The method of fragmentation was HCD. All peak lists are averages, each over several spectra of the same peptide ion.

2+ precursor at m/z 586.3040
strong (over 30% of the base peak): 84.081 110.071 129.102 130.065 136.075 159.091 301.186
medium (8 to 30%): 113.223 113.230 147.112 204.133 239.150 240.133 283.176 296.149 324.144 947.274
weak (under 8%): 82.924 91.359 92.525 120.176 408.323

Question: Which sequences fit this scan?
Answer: HWYQQKPGK
Est. probability: 99%

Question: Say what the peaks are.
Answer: Imm-K-17 = 84.08; Imm-H = 110.07; y1-18 = 129.10; Imm-Y = 136.08; y1 = 147.11; Imm-W = 159.09; y2 = 204.13; y3-18 = 283.18; a2 = 296.15; y3 = 301.19; b2 = 324.14

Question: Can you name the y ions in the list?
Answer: y1, y2 and y3.